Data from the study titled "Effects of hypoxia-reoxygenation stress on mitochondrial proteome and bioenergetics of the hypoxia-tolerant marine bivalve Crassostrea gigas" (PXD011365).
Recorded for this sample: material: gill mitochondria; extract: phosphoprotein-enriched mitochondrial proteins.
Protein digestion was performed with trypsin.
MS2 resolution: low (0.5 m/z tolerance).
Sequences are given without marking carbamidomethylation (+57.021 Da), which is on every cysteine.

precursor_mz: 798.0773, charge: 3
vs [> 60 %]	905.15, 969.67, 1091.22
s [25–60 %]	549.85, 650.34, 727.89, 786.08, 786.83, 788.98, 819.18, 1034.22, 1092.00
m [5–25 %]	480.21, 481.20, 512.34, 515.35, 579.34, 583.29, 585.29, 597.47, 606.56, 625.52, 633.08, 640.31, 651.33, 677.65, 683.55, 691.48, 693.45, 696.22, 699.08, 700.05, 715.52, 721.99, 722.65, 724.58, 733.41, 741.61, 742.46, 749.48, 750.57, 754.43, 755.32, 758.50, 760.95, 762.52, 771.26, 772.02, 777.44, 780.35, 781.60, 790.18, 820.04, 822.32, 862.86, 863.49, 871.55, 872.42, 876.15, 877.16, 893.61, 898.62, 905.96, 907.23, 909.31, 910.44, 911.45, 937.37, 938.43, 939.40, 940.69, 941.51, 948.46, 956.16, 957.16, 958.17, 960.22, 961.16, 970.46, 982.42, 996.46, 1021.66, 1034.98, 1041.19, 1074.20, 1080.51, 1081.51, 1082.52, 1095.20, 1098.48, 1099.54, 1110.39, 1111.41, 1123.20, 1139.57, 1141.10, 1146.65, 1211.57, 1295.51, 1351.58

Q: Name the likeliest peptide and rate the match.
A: VKGQVIGIDLGTTNSCVAVM[Oxidation]EGK [near certain, 99%]

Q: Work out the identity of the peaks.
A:
- y4, 480.21
- y5 +V, 579.34
- y6 +A, 650.34
- y7 +V, 749.48
- y8 +C, 909.31
- y9 +S, 996.46
- y10 +N, 1110.39
- y11 +T, 1211.57
- y11++, 606.56
- b5, 512.34
- b6 +I, 625.52
- b14++, 699.08
- b19++, 957.16
- b21++ +M[Oxidation]E, 1095.20
- y13-H2O, 1351.58
- a6 or y11-H2O++, 597.47
- y4 M+1, 481.20
- y6 M+1, 651.33
- y7 M+1, 750.57
- y10 M+1, 1111.41

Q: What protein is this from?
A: Stress-70 protein, mitochondrial (CGI_10016162, K1P9D0), residues 67 to 89; the same sequence is also encoded elsewhere (other genes: 2).